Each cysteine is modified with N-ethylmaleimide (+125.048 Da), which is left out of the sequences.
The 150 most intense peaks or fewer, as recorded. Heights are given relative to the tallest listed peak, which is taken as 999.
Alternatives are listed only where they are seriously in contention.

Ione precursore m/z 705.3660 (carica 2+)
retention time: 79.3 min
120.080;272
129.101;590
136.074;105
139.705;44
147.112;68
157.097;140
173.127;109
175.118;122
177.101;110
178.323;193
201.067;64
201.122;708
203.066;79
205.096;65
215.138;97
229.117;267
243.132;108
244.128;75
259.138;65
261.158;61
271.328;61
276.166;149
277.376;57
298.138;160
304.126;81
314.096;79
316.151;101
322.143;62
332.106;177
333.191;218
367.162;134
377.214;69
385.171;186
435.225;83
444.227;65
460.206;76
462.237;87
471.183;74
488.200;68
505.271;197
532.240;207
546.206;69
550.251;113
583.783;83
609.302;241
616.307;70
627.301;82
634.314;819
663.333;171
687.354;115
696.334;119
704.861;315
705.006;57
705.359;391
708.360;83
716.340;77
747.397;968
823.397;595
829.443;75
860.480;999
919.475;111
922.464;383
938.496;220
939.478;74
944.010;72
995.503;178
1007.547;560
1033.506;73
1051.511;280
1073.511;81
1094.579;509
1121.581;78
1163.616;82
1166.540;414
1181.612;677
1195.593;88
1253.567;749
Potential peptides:
#1 DLSSFLIEQTTR 99%
Elemental formula: C61H100N16O22 | Error: -1.7 ppm | Intensity explained: 49%
Ion assignments:
Imm-F	120.080
y1	175.118
a2	201.122
internal-IE-CO	215.138
b2	229.117
internal-IE	243.132
y2-NH3	259.138
internal-FL	261.158
y2	276.166
b3-H2O	298.138
b3	316.151
y3	377.214
b4-H2O	385.171
internal-LSSF	435.225
internal-EQTT	460.206
y4	505.271
b5-H2O	532.240
b5	550.251
y5-H2O	616.307
y5	634.314
b6	663.333
y6	747.397
y7	860.480
y8	1007.547
y9	1094.579
y10	1181.612
Looks chimeric with: GVSDEVDVFEWK, 2+, precursor 705.33. Ions: y1 147.112, b2 157.097, b3 244.128, y2 333.191, b5 488.200, y4 609.302, y6 823.397, y7 922.464, y8 1051.511, y9 1166.540, y10 1253.567

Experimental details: Species in the dataset: Yarrowia lipolytica and Rhodotorula toruloides. Digestion: trypsin. The fragmentation method was HCD.